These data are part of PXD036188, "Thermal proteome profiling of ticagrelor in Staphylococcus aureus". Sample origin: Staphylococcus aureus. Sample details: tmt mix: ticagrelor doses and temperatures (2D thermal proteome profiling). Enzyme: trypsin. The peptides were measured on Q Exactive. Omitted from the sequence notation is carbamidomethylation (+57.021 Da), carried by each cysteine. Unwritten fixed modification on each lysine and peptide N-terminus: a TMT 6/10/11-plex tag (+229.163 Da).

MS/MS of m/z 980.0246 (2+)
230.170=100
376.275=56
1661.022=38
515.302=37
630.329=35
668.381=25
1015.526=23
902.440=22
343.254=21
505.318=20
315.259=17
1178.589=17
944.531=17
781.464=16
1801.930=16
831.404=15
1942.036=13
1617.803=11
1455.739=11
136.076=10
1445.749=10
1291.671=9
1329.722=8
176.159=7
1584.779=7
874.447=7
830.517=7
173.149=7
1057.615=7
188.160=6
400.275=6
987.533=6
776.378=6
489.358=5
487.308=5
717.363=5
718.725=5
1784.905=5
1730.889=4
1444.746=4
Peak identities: y1+ (376.275), y2+ (505.318), y3+ (668.381), y4+ (781.464), y5+ (944.531), y6+ (1057.615), y9+ (1329.722), y10+ (1444.746), b1+ (343.254), b2+ (400.275), b3+ (515.302), b4+ (630.329), b5+ (717.363), b6+ (831.404), b7+ (902.440), b8+ (1015.526), b9+ (1178.589), b10+ (1291.671), a1+ (315.259), a3+ (487.308), a7+ (874.447), a8+ (987.533), Imm-Y (136.076), tag ion (230.170)
Candidate: IGDDSNALYLYEK
Estimated confidence: confident, 99%
Theoretical neutral mass: 1958.0403 Da
Precursor error: -2.9 ppm
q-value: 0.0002
Protein match: Bacterial non-heme ferritin (ftnA, Q99SZ3)
Taxon: Staphylococcus aureus
Neutral mass: 1958.035 Da
Order taken from the database: none